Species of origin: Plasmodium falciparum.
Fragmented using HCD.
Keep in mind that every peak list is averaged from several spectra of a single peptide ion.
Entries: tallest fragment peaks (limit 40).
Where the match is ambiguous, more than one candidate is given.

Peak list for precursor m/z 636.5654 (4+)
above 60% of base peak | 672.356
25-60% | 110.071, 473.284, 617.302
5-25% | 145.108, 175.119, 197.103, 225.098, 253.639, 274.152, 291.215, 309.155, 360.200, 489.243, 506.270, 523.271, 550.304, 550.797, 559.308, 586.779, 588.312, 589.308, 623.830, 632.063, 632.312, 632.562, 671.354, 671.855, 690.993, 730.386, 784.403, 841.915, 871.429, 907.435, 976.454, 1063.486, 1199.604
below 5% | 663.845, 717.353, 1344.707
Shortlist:
* [+144.1021]-ESQQLMDSHPEQK[+144.1021]EDIGQR [very high, 99%]
Stretches of unproven order: S2-Q3, Q12-K13, G17-Q18
Explained peaks:
mz,ion
110.071,immonium H
145.108,cleaved tag
175.119,y1
197.103,internal-SH-28
225.098,internal-SH
274.152,b1
360.200,y3
473.284,y4
489.243,b3
523.271,y12^3
550.304,y8-18^2
550.797,y8-17^2
559.308,y8^2
588.312,y5
589.308,a4
617.302,b4
623.830,y9^2
632.063,precursor-18^4
632.312,precursor-17^4
632.562,precursor-17^4 isotope
663.845,y10-17^2
672.356,y10^2
690.993,b15^3
717.353,y6
730.386,b5
784.403,y12^2
841.915,y13^2
871.429,internal-PEQK[+144.1021]ED
907.435,y14^2
976.454,b7
1063.486,b8